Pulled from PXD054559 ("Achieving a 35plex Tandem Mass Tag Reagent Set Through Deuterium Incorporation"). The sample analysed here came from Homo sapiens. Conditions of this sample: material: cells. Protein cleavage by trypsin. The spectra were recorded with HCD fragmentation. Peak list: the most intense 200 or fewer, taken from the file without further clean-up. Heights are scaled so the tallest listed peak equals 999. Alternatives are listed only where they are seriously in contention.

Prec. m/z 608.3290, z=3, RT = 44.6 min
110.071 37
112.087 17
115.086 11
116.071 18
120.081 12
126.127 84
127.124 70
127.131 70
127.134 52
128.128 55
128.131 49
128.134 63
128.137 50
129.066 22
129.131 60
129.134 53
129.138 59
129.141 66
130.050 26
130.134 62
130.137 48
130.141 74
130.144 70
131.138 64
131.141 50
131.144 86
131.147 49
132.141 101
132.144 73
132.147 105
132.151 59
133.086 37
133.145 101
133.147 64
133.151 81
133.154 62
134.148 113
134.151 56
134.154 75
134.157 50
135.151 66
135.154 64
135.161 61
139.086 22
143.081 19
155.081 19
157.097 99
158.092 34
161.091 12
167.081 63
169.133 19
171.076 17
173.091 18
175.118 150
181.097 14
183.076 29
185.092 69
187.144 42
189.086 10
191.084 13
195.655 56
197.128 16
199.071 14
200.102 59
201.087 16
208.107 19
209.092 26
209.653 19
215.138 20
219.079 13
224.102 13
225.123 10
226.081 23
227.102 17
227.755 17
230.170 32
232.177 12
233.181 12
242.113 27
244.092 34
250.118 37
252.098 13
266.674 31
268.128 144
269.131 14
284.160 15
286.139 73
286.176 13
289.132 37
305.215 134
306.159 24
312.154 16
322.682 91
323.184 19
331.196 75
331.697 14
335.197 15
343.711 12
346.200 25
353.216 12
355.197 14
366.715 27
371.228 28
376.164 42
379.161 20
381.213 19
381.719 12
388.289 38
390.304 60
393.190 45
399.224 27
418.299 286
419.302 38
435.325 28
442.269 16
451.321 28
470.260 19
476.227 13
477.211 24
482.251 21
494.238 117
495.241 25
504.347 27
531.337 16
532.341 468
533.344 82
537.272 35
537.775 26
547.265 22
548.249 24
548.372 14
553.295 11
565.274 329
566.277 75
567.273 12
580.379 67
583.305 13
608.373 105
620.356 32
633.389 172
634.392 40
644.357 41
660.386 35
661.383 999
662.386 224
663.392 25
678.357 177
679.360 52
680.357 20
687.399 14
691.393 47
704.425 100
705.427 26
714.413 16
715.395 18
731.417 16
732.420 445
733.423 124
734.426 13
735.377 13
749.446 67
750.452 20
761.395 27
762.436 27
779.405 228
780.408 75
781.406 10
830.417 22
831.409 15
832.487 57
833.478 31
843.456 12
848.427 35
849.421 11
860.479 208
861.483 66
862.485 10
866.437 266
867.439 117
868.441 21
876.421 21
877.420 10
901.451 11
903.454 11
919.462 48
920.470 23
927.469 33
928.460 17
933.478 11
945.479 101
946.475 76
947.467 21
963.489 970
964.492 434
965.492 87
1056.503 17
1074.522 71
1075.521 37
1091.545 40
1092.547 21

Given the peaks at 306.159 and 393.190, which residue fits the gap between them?
The gap amounts to 87.031; the matching residue is serine (S) at residue mass 87.032.

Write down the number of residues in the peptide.
The peptide is 14 residues long.

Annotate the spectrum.
- 112.087: immonium R-17
- 126.127: tag reporter
- 127.124: tag reporter
- 127.131: tag reporter
- 127.134: tag reporter
- 128.128: tag reporter
- 128.131: tag reporter
- 128.134: tag reporter
- 128.137: tag reporter
- 129.131: tag reporter
- 129.134: tag reporter
- 129.138: tag reporter
- 129.141: tag reporter
- 130.134: tag reporter
- 130.137: tag reporter
- 130.141: tag reporter
- 130.144: tag reporter
- 131.138: tag reporter
- 131.141: tag reporter
- 131.144: tag reporter
- 131.147: tag reporter
- 132.141: tag reporter
- 132.144: tag reporter
- 132.147: tag reporter
- 132.151: tag reporter
- 133.145: tag reporter
- 133.147: tag reporter
- 133.151: tag reporter
- 133.154: tag reporter
- 134.148: tag reporter
- 134.151: tag reporter
- 134.154: tag reporter
- 134.157: tag reporter
- 135.151: tag reporter
- 135.154: tag reporter
- 135.161: tag reporter
- 155.081: int. AT-18
- 157.097: int. PS-28
- 158.092: y1-17
- 161.091: int. ST-28
- 167.081: int. PS-18
- 171.076: int. ST-18
- 173.091: int. AT
- 175.118: y1
- 183.076: int. EA-18
- 185.092: int. PS
- 187.144: int. TI-28
- 189.086: int. ST
- 191.084: int. SM-28
- 197.128: int. TI-18
- 200.102: int. AQ
- 201.087: int. EA
- 215.138: int. TI
- 219.079: int. SM
- 226.081: int. NE-18
- 244.092: int. NE
- 268.128: int. PST-18
- 269.131: int. PST-18 isotope
- 286.139: int. PST
- 286.176: int. TIA
- 289.132: y2-17
- 305.215: whole tag
- 306.159: y2
- 376.164: y3-17
- 390.304: a1
- 393.190: y3
- 399.224: int. PSTI
- 418.299: b1
- 419.302: b1 isotope
- 470.260: int. PSTIA
- 476.227: y4-18
- 477.211: y4-17
- 482.251: y9^2+
- 494.238: y4
- 495.241: y4 isotope
- 504.347: a2
- 532.341: b2
- 533.344: b2 isotope
- 537.272: y10-18^2+
- 537.775: y10-18^2+ isotope
- 547.265: y5-18
- 548.249: y5-17
- 565.274: y5
- 566.277: y5 isotope
- 633.389: a3
- 634.392: a3 isotope
- 644.357: b3-17
- 661.383: b3
- 662.386: b3 isotope
- 663.392: b3 2nd isotope
- 678.357: y6
- 679.360: y6 isotope
- 680.357: y6 2nd isotope
- 704.425: a4
- 705.427: a4 isotope
- 714.413: b4-18
- 715.395: b4-17
- 732.420: b4
- 733.423: b4 isotope
- 734.426: b4 2nd isotope
- 761.395: y7-18
- 779.405: y7
- 780.408: y7 isotope
- 781.406: y7 2nd isotope
- 832.487: a5
- 843.456: b5-17
- 848.427: y8-18
- 860.479: b5
- 861.483: b5 isotope
- 862.485: b5 2nd isotope
- 866.437: y8
- 867.439: y8 isotope
- 868.441: y8 2nd isotope
- 945.479: y9-18
- 946.475: y9-18 isotope
- 963.489: y9
- 964.492: y9 isotope
- 965.492: y9 2nd isotope
- 1074.522: y10-17
- 1075.521: y10-17 isotope
- 1091.545: y10
- 1092.547: y10 isotope

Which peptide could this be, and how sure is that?
  (tmtpro)-LNEAQPSTIATSMR (prob. 0.99)

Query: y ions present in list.
y1, y2, y3, y4, y5, y6, y7, y8, y9 and y10.

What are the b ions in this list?
b1, b2, b3, b4 and b5.

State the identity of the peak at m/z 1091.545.
The ion at m/z 1091.545 is y10, corresponding to the last 10 residues (QPSTIATSMR), charge 1+.

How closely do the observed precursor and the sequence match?
Expected m/z 608.3266; deviation +4.0 ppm.